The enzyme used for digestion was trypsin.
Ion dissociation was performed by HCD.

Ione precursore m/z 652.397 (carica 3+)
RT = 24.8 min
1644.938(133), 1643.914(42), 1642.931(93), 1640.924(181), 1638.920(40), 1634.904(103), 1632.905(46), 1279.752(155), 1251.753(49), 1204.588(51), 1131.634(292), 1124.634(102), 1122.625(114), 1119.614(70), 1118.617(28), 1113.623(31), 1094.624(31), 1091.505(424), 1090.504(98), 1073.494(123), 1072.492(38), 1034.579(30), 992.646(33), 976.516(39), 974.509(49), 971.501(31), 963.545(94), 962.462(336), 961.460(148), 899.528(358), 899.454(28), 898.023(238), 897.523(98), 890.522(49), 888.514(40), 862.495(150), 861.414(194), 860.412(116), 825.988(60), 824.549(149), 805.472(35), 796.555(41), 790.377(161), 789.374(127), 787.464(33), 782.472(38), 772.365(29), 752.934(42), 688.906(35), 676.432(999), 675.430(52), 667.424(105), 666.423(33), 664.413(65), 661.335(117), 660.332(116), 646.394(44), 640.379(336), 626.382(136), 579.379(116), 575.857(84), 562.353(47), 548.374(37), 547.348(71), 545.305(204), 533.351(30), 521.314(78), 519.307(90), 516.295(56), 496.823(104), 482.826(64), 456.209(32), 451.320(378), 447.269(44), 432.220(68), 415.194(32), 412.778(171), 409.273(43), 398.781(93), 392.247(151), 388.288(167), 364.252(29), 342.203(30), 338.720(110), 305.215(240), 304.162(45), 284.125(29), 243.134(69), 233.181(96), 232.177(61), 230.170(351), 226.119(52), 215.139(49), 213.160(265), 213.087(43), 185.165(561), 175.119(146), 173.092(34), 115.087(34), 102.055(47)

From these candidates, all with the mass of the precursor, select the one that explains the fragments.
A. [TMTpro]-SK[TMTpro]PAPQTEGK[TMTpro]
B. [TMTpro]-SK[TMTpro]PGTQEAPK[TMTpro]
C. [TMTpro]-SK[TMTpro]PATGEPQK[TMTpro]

Best fit: C
Count the b and y ions that match: 11 for A, 9 for B and 21 for C.

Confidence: 99%
Assignments: 102.055 -> E immonium; 284.125 -> internal GEP; 305.215 -> intact tag; 338.720 -> y(3)++; 364.252 -> a(1)+; 392.247 -> b(1)+; 412.778 -> b(2)++; 451.320 -> y(1)+; 456.209 -> internal PATGE; 496.823 -> b(4)++; 547.348 -> b(5)++; 562.353 -> y(2)-NH3+; 575.857 -> b(6)++; 579.379 -> y(2)+; 640.379 -> b(7)++; 646.394 -> precursor-H2O+++; 676.432 -> y(3)+; 688.906 -> b(8)++; 752.934 -> b(9)++; 782.472 -> y(9)++; 787.464 -> y(4)-H2O+; 796.555 -> a(2)+; 805.472 -> y(4)+; 824.549 -> b(2)+; 862.495 -> y(5)+; 963.545 -> y(6)+; 992.646 -> b(4)+; 1034.579 -> y(7)+; 1113.623 -> y(8)-H2O+; 1131.634 -> y(8)+; 1251.753 -> a(7)+; 1279.752 -> b(7)+